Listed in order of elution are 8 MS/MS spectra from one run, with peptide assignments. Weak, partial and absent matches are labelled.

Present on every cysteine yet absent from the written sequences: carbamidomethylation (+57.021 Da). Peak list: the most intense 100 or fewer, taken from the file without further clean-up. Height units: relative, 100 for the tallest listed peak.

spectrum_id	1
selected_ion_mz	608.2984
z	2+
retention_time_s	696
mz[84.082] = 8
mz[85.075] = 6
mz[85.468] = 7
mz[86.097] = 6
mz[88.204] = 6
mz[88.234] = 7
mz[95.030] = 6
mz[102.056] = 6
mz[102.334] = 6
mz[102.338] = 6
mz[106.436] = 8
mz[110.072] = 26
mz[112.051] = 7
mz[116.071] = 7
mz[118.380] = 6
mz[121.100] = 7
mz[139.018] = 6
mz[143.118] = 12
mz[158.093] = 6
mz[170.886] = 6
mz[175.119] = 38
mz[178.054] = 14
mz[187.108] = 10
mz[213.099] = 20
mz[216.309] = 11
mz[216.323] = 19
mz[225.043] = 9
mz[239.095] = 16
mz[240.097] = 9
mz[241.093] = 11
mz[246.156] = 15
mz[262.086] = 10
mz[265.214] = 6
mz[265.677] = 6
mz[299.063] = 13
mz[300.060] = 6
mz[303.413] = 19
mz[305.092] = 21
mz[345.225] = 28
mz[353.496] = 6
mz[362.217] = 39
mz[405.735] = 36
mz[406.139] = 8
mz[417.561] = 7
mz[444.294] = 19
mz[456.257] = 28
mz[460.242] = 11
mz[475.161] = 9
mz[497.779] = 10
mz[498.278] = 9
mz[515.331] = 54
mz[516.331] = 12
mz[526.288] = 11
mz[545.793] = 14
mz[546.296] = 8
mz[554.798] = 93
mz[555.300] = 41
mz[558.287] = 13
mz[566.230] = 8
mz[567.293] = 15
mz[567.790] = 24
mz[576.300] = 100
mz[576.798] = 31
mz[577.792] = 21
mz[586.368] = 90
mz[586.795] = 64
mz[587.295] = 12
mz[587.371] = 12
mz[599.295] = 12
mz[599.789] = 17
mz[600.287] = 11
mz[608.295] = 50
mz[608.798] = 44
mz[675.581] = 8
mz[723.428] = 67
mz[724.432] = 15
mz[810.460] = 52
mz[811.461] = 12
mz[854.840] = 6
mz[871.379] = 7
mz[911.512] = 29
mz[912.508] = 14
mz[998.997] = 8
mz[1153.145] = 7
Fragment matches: 175.119 -> y1 +R | 246.156 -> y2 +A | 345.225 -> y3 +V | 444.294 -> y4 +V | 515.331 -> y5 +A | 586.368 -> y6 +A | 723.428 -> y7 +H | 362.217 -> y7²⁺ | 810.460 -> y8 +S | 405.735 -> y8²⁺ | 911.512 -> y9 +T | 456.257 -> y9²⁺ | 558.287 -> y11²⁺ +GM(+15.99) | 305.092 -> b3 +(+43.01)-GGM(+15.99) | 406.139 -> b4 +T | 871.379 -> b9 | 158.093 -> y1-NH3 | 526.288 -> y11-CH4SO²⁺ | 241.093 -> b3-CH4SO | 475.161 -> b5-H2O | 566.230 -> b6-CH4SO | 576.300 -> prec-CH4SO²⁺ | 599.295 -> prec-H2O²⁺ | 599.789 -> prec-NH3²⁺ | 110.072 -> immonium H | 516.331 -> y5 13C | 576.798 -> prec-CH4SO²⁺ 13C | 587.371 -> y6 13C | 600.287 -> prec-NH3²⁺ 13C | 724.432 -> y7 13C | 811.461 -> y8 13C | 912.508 -> y9 13C
Match: (+43.01)-GGM(+15.99)TSHAAVVAR
Conf.: high, 90%
Modifications: carbamylation on the N-terminus and oxidation on M3
Neutral mass: 1214.582 Da

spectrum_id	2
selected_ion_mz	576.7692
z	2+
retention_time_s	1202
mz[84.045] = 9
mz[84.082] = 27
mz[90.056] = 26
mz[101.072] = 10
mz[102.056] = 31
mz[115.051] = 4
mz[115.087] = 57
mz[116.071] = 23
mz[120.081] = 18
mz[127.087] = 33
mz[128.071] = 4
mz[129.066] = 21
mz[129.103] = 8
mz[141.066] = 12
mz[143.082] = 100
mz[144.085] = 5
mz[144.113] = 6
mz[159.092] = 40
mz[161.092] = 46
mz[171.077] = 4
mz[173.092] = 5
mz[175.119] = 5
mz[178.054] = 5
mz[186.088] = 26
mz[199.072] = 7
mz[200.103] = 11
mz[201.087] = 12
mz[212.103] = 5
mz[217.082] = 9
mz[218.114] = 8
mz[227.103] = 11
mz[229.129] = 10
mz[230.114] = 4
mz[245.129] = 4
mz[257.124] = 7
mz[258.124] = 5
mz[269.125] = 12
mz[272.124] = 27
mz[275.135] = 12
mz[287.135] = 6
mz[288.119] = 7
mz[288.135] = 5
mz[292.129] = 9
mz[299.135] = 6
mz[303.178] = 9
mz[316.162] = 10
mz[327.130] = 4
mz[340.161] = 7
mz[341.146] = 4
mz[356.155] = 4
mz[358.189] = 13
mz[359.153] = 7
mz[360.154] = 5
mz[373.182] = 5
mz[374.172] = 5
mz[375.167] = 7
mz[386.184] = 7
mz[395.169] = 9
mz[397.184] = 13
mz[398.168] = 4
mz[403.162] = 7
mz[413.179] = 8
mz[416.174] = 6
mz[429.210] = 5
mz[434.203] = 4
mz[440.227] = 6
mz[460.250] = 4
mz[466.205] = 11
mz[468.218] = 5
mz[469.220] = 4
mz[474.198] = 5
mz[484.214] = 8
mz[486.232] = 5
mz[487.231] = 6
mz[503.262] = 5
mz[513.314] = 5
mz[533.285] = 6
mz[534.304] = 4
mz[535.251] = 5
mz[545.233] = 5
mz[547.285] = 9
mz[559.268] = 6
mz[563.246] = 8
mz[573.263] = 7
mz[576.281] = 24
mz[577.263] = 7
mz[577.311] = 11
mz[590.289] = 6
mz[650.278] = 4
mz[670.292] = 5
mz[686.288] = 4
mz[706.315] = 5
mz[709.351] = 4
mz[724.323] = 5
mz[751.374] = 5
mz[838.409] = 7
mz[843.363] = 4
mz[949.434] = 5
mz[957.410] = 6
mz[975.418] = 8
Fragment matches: 90.056 -> y1 +A | 161.092 -> y2 +A | 218.114 -> y3 +G | 275.135 -> y4 +G | 503.262 -> y6 +GK(+43.01) | 590.289 -> y7 +S | 143.082 -> b2 +AA | 272.124 -> b3 +E | 359.153 -> b4 +S | 416.174 -> b5 +G | 563.246 -> b6 +F | 650.278 -> b7 +S | 468.218 -> b10²⁺ +GK(+43.01)G | 200.103 -> y3-H2O | 257.124 -> y4-H2O | 429.210 -> y5-NH3 | 486.232 -> y6-NH3 | 573.263 -> y7-NH3 | 287.135 -> y7-NH3²⁺ | 341.146 -> b4-H2O | 398.168 -> b5-H2O | 545.233 -> b6-H2O | 975.418 -> b11-NH3 | 115.087 -> a2 | 535.251 -> a6 | 186.088 -> internal-GGA | 288.119 -> internal-AES | 292.129 -> internal-SGF | 316.162 -> internal-SGK(+43.01) | 373.182 -> internal-SGK(+43.01)G | 84.045 -> immonium E-H2O | 102.056 -> immonium E | 120.081 -> immonium F | 144.085 -> b2 13C
Match: AAESGFSGK(+43.01)GGAA
Conf.: high, 90%
Modifications: carbamylation on K9
Neutral mass: 1151.524 Da

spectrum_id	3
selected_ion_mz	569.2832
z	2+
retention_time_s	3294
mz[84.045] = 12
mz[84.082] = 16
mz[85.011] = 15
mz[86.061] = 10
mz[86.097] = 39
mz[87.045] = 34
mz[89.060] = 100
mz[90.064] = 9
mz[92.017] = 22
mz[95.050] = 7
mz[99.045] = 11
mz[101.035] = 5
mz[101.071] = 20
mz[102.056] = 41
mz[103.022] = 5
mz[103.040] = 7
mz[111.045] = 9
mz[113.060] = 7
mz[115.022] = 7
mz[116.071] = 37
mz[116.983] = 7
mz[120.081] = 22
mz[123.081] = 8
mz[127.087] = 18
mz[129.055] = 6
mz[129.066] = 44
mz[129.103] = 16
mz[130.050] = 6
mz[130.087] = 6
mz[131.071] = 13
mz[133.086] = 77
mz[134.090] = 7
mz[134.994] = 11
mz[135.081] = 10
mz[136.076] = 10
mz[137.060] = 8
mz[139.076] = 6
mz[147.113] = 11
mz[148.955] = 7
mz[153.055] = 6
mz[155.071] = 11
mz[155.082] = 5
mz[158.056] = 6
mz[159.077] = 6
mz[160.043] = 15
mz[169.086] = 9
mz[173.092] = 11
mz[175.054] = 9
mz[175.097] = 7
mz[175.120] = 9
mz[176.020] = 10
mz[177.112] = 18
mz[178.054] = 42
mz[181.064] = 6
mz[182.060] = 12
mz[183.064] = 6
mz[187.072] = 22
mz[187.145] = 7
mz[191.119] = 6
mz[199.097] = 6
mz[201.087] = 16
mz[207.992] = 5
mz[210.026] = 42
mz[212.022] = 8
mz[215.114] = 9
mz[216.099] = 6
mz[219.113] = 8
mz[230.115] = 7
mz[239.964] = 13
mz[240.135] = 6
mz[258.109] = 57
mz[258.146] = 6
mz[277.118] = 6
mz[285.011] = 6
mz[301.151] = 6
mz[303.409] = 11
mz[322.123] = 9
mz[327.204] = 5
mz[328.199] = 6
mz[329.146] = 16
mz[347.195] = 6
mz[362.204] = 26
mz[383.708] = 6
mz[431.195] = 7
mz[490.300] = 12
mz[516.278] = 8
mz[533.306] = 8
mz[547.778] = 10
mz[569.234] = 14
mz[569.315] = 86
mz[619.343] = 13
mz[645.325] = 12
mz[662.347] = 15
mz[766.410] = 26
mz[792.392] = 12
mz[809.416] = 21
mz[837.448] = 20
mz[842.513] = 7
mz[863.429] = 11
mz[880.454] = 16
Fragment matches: 147.113 -> y1 +K | 362.204 -> y3 +SQ | 533.306 -> y4 +K(+43.01) | 662.347 -> y5 +E | 809.416 -> y6 +F | 880.454 -> y7 +A | 129.066 -> b2 +AG | 258.109 -> b3 +E | 329.146 -> b4 +A | 129.103 -> y1-H2O | 130.087 -> y1-NH3 | 258.146 -> y2-NH3 | 516.278 -> y4-NH3 | 645.325 -> y5-NH3 | 792.392 -> y6-NH3 | 863.429 -> y7-NH3 | 101.071 -> a2 | 230.115 -> a3 | 301.151 -> a4 | 84.045 -> immonium E-H2O | 84.082 -> immonium K-NH3 | 102.056 -> immonium E | 120.081 -> immonium F
Match: AGEAFEK(+43.01)SQK
Conf.: high, 90%
Modifications: carbamylation on K7
Neutral mass: 1136.552 Da

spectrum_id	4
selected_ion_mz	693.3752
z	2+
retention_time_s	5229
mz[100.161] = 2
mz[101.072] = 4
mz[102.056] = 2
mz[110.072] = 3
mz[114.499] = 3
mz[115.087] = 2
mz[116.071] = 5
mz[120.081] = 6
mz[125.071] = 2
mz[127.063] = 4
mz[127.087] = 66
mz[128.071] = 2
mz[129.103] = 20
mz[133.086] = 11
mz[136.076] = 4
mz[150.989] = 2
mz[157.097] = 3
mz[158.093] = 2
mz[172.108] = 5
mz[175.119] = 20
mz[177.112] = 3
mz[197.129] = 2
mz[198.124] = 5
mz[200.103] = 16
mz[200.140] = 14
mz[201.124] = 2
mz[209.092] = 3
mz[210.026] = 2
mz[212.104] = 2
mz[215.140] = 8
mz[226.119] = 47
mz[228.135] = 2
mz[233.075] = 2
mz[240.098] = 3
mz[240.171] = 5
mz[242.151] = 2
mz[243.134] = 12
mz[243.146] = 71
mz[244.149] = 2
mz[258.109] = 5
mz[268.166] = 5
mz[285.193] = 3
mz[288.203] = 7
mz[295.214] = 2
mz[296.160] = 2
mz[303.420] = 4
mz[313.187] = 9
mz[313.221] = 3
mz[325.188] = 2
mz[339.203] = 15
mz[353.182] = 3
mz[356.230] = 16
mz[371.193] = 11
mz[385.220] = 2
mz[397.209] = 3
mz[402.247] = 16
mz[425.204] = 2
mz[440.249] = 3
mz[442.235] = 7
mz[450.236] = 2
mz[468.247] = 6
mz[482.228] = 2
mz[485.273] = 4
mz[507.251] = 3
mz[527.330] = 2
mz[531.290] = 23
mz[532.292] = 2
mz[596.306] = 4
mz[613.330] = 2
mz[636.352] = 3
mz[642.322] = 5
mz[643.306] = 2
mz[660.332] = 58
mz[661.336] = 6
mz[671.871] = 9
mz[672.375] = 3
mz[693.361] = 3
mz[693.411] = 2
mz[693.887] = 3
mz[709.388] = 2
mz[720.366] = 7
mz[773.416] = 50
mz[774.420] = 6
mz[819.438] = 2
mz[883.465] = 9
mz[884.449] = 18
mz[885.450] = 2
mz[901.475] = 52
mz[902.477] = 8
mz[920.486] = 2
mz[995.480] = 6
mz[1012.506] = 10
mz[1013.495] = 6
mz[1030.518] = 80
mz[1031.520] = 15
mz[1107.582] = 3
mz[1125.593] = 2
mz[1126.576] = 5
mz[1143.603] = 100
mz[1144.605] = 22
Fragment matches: 175.119 -> y1 +R | 288.203 -> y2 +L | 402.247 -> y3 +N | 531.290 -> y4 +E | 660.332 -> y5 +E | 773.416 -> y6 +I | 901.475 -> y7 +Q | 1030.518 -> y8 +E | 1143.603 -> y9 +L | 636.352 -> y10²⁺ +K | 243.146 -> b2 +(+43.01)-AK | 356.230 -> b3 +L | 485.273 -> b4 +E | 613.330 -> b5 +Q | 158.093 -> y1-NH3 | 385.220 -> y3-NH3 | 642.322 -> y5-H2O | 643.306 -> y5-NH3 | 883.465 -> y7-H2O | 884.449 -> y7-NH3 | 442.235 -> y7-H2O²⁺ | 1012.506 -> y8-H2O | 1013.495 -> y8-NH3 | 507.251 -> y8-NH3²⁺ | 1125.593 -> y9-H2O | 1126.576 -> y9-NH3 | 226.119 -> b2-NH3 | 339.203 -> b3-NH3 | 468.247 -> b4-NH3 | 596.306 -> b5-NH3 | 709.388 -> b6-NH3 | 200.140 -> internal-NL-CO | 215.140 -> internal-LE-CO | 228.135 -> internal-NL | 240.098 -> internal-EQ-H2O | 242.151 -> internal-QI | 243.134 -> internal-LE | 258.109 -> internal-EQ | 353.182 -> internal-LEQ-H2O | 371.193 -> internal-LEQ | 101.072 -> immonium Q | 102.056 -> immonium E | 244.149 -> b2 13C | 532.292 -> y4 13C | 661.336 -> y5 13C | 774.420 -> y6 13C | 885.450 -> y7-NH3 13C | 902.477 -> y7 13C | 1031.520 -> y8 13C | 1144.605 -> y9 13C
Match: (+43.01)-AKLEQIEENLR
Conf.: low, 45%
Lower-ranked matches: AK(+43.01)LEQIEENLR - low, 40%
Neutral mass: 1384.736 Da

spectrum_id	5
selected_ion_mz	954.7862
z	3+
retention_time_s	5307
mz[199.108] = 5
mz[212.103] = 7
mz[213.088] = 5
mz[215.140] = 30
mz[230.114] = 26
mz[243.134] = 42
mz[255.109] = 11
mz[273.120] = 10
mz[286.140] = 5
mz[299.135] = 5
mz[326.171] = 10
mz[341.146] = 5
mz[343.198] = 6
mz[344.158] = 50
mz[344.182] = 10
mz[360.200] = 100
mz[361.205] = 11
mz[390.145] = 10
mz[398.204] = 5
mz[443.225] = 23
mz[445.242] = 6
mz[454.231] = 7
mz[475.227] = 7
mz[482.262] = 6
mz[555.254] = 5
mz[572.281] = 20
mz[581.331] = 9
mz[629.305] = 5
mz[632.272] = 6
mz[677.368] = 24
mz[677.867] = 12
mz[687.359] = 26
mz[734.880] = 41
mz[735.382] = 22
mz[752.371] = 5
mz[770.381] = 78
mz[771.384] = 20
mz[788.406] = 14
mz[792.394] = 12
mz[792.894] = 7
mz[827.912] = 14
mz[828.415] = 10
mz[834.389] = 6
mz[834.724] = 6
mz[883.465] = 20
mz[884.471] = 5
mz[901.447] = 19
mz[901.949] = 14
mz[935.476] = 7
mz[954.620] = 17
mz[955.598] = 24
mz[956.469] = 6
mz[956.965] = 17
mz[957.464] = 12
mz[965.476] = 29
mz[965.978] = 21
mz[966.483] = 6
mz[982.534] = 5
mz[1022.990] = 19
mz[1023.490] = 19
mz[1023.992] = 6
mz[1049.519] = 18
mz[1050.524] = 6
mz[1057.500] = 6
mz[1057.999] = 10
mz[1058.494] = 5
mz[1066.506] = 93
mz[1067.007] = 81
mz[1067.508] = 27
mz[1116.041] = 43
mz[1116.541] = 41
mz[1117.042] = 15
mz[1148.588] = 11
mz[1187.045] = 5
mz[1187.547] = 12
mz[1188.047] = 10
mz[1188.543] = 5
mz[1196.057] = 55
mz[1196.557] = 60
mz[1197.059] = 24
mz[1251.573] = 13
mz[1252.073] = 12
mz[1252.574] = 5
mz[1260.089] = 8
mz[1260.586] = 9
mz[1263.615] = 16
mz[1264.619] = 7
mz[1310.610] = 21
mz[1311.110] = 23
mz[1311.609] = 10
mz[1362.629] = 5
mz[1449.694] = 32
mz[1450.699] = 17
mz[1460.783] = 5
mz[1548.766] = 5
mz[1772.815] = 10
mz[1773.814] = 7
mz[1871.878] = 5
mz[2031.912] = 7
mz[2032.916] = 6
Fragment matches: 360.200 -> y3 +GQR | 475.227 -> y4 +N(+0.98) | 572.281 -> y5 +P | 770.381 -> y7 +PT | 883.465 -> y8 +I | 982.534 -> y9 +V | 677.368 -> y12²⁺ +RNT | 734.880 -> y13²⁺ +D | 792.394 -> y14²⁺ +D | 827.912 -> y15²⁺ +A | 901.447 -> y16²⁺ +F | 965.476 -> y17²⁺ +Q | 1022.990 -> y18²⁺ +D | 1066.506 -> y19²⁺ +S | 1116.041 -> y20²⁺ +V | 1196.057 -> y21²⁺ +C | 1260.089 -> y22²⁺ +Q | 1310.610 -> y23²⁺ +T | 243.134 -> b2 +LE | 344.182 -> b3 +T | 632.272 -> b5 +QC | 555.254 -> y5-NH3 | 752.371 -> y7-H2O | 956.469 -> y17-H2O²⁺ | 956.965 -> y17-NH3²⁺ | 1057.500 -> y19-H2O²⁺ | 1057.999 -> y19-NH3²⁺ | 1187.045 -> y21-H2O²⁺ | 1187.547 -> y21-NH3²⁺ | 1251.573 -> y22-NH3²⁺ | 326.171 -> b3-H2O | 454.231 -> b4-H2O | 215.140 -> a2 | 199.108 -> internal-PT | 212.103 -> internal-TQ-H2O | 213.088 -> internal-PN(+0.98) | 230.114 -> internal-TQ | 390.145 -> internal-TQC | 361.205 -> y3 13C | 677.867 -> y12²⁺ 13C | 735.382 -> y13²⁺ 13C | 771.384 -> y7 13C | 792.894 -> y14²⁺ 13C | 828.415 -> y15²⁺ 13C | 884.471 -> y8 13C | 901.949 -> y16²⁺ 13C | 957.464 -> y17-NH3²⁺ 13C | 965.978 -> y17²⁺ 13C | 966.483 -> y17²⁺ 13C2 | 1023.490 -> y18²⁺ 13C | 1023.992 -> y18²⁺ 13C2 | 1058.494 -> y19-NH3²⁺ 13C | 1067.007 -> y19²⁺ 13C | 1067.508 -> y19²⁺ 13C2 | 1116.541 -> y20²⁺ 13C | 1117.042 -> y20²⁺ 13C2 | 1188.047 -> y21-NH3²⁺ 13C | 1188.543 -> y21-NH3²⁺ 13C2 | 1196.557 -> y21²⁺ 13C | 1197.059 -> y21²⁺ 13C2 | 1252.073 -> y22-NH3²⁺ 13C | 1252.574 -> y22-NH3²⁺ 13C2 | 1260.586 -> y22²⁺ 13C | 1311.110 -> y23²⁺ 13C | 1311.609 -> y23²⁺ 13C2
Match: LETQCVSDQFADDRNTVIPTPN(+0.98)GQR
Conf.: very high, 99%
Modifications: deamidation on N22
Neutral mass: 2861.337 Da

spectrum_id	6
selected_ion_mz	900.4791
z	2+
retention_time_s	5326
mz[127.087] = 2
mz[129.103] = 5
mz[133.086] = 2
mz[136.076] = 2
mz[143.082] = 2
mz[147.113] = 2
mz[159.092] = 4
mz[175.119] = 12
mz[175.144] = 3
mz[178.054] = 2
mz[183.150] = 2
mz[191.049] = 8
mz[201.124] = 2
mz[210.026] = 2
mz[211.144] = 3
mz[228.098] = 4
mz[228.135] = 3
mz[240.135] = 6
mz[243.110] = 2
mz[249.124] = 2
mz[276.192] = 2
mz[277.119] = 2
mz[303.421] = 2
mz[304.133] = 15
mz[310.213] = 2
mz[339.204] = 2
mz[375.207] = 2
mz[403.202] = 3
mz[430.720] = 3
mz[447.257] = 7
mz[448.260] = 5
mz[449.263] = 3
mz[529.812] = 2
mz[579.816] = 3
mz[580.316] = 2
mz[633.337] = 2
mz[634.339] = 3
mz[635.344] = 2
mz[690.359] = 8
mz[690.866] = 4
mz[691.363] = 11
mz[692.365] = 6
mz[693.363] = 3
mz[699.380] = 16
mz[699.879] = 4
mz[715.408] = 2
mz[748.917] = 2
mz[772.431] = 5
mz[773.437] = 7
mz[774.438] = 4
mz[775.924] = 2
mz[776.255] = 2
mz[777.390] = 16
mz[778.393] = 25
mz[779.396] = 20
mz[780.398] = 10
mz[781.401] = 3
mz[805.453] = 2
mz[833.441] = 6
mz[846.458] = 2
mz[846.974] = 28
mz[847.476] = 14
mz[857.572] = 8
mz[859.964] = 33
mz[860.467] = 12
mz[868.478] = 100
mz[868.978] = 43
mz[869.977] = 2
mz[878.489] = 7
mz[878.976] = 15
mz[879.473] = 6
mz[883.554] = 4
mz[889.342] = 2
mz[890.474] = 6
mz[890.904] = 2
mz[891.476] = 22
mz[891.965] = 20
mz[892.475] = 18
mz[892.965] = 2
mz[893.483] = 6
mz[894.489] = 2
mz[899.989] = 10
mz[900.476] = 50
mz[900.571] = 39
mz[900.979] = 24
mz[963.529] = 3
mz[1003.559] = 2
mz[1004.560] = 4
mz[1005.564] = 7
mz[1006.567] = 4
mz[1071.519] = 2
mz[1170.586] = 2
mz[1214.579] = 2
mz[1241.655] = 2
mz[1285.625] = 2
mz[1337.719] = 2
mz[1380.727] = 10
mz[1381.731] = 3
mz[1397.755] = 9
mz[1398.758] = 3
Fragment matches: 175.119 -> y1 +R | 430.720 -> y7²⁺ | 1397.755 -> y12 | 699.380 -> y12²⁺ | 748.917 -> y13²⁺ +V | 805.453 -> y14²⁺ +L | 191.049 -> b1 +(+43.01)-M(+15.99) | 304.133 -> b2 +L | 403.202 -> b3 +V | 1071.519 -> y9-NH3 | 1170.586 -> y10-NH3 | 1380.727 -> y12-NH3 | 240.135 -> b2-CH4SO | 339.204 -> b3-CH4SO | 375.207 -> a3 | 868.478 -> prec-CH4SO²⁺ | 891.476 -> prec-H2O²⁺ | 891.965 -> prec-NH3²⁺ | 900.476 -> prec²⁺ | 310.213 -> internal-LVP | 699.879 -> y12²⁺ 13C | 868.978 -> prec-CH4SO²⁺ 13C | 892.475 -> prec-NH3²⁺ 13C | 900.979 -> prec²⁺ 13C | 1381.731 -> y12-NH3 13C | 1398.758 -> y12 13C
Match: (+43.01)-M(+15.99)LVPIVVEQTNRGER
Conf.: low, 40%
Neutral mass: 1798.944 Da

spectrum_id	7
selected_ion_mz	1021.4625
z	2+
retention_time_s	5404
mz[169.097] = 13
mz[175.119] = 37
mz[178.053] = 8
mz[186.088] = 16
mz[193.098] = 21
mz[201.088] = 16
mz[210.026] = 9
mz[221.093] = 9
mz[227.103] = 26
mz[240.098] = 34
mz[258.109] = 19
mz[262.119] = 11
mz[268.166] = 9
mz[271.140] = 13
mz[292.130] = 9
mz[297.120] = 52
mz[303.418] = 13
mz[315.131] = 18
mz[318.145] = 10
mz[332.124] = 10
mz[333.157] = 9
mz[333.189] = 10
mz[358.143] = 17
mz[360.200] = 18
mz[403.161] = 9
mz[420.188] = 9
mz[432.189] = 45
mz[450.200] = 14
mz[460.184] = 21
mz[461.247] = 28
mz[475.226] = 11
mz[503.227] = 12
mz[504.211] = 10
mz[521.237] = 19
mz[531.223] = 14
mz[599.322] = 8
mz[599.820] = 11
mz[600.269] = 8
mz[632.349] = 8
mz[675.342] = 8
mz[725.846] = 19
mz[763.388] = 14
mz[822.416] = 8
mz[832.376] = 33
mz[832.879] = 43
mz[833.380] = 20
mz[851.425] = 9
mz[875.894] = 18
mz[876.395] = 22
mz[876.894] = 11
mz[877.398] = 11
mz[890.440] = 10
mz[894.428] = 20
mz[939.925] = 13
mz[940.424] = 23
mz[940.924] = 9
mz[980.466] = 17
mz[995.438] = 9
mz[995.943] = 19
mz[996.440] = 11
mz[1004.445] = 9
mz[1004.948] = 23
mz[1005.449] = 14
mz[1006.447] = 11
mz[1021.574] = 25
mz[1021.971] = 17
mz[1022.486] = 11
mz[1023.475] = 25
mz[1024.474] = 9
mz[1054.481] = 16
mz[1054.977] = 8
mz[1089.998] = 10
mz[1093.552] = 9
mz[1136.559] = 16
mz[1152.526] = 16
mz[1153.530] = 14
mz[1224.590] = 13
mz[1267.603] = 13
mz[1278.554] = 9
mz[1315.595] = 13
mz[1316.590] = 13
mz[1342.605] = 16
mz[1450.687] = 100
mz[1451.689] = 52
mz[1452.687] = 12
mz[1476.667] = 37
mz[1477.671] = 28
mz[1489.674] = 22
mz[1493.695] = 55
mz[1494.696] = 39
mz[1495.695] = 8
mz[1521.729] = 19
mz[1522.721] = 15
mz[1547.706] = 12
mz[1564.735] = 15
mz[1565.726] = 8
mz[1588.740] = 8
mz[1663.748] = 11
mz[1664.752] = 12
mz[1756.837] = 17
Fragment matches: 175.119 -> y1 +R | 333.189 -> y3 +GT | 461.247 -> y5 +GA | 632.349 -> y6 +K(+43.01) | 763.388 -> y7 +M | 894.428 -> y8 +M | 1023.475 -> y9 +E | 1136.559 -> y10 +I | 1267.603 -> y11 +M | 1493.695 -> y13 +PE | 1564.735 -> y14 +A | 258.109 -> b2 +EQ | 315.131 -> b3 +G | 1476.667 -> y13-NH3 | 1547.706 -> y14-NH3 | 240.098 -> b2-H2O | 297.120 -> b3-H2O | 460.184 -> b4-H2O | 531.223 -> b5-H2O | 186.088 -> internal-GAG | 292.130 -> internal-GYA | 358.143 -> internal-PEM | 420.188 -> internal-QGYA | 600.269 -> internal-PEMIE | 1024.474 -> y9 13C | 1477.671 -> y13-NH3 13C | 1494.696 -> y13 13C | 1495.695 -> y13 13C2 | 1565.726 -> y14 13C
Match: EQGYAPEMIEMMK(+43.01)GAGTR
Conf.: high, 90%
Modifications: carbamylation on K13
Neutral mass: 2040.910 Da

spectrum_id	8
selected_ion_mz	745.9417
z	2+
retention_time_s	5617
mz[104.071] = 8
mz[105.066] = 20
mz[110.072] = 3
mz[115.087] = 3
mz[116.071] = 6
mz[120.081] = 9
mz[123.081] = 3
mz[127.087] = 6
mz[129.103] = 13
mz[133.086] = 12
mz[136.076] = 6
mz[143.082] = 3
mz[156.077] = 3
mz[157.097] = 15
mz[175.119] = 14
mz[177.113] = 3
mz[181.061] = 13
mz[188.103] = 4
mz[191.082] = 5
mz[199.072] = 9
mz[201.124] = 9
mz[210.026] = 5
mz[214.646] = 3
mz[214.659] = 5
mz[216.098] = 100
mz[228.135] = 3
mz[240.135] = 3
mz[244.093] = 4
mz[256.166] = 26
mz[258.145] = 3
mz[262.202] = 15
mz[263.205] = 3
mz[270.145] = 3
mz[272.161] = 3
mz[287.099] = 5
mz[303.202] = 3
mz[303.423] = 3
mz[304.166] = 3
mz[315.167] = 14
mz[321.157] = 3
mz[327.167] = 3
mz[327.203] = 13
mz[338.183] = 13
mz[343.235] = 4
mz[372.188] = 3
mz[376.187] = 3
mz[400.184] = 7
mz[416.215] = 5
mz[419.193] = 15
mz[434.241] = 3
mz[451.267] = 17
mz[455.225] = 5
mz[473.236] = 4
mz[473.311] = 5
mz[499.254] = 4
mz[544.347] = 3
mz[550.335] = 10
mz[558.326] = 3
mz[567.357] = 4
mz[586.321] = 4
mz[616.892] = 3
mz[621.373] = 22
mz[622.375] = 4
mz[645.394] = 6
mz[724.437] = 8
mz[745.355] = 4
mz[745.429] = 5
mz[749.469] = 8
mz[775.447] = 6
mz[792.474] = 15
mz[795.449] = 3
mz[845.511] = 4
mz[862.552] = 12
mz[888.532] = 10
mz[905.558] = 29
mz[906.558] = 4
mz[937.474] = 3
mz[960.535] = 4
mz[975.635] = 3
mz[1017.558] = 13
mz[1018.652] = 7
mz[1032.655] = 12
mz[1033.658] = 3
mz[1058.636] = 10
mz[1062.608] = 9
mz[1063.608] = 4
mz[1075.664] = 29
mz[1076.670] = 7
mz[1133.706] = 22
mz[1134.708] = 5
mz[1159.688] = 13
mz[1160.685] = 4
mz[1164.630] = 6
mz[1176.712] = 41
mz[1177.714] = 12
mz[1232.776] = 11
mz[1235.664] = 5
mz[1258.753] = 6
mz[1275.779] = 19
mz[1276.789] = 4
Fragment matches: 175.119 -> y1 +R | 338.183 -> y2 +Y | 451.267 -> y3 +L | 550.335 -> y4 +V | 621.373 -> y5 +A | 792.474 -> y6 +K(+43.01) | 905.558 -> y7 +L | 1018.652 -> y8 +I | 1075.664 -> y9 +G | 1176.712 -> y10 +T | 1275.779 -> y11 +V | 216.098 -> b2 +SQ | 315.167 -> b3 +V | 416.215 -> b4 +T | 473.236 -> b5 +G | 586.321 -> b6 +I | 321.157 -> y2-NH3 | 434.241 -> y3-NH3 | 775.447 -> y6-NH3 | 888.532 -> y7-NH3 | 1058.636 -> y9-NH3 | 1159.688 -> y10-NH3 | 1258.753 -> y11-NH3 | 199.072 -> b2-NH3 | 455.225 -> b5-H2O | 188.103 -> a2 | 558.326 -> a6 | 201.124 -> internal-VT | 228.135 -> internal-QV | 240.135 -> internal-VTG-H2O | 258.145 -> internal-VTG | 272.161 -> internal-TGI | 136.076 -> immonium Y | 622.375 -> y5 13C | 906.558 -> y7 13C | 1076.670 -> y9 13C | 1160.685 -> y10-NH3 13C | 1177.714 -> y10 13C | 1276.789 -> y11 13C
Match: SQVTGILK(+43.01)AVLYR
Conf.: high, 90%
Modifications: carbamylation on K8
Neutral mass: 1489.869 Da

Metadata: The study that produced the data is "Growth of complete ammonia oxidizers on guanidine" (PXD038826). Origin (species): Candidatus Nitrospira inopinata. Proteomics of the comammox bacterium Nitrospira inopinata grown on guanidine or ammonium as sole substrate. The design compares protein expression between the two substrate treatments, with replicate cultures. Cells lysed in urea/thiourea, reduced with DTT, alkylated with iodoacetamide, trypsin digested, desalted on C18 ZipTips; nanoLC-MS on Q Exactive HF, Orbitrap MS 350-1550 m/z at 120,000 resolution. enzyme=trypsin. MS/MS on Q Exactive HF, fragmentation by HCD.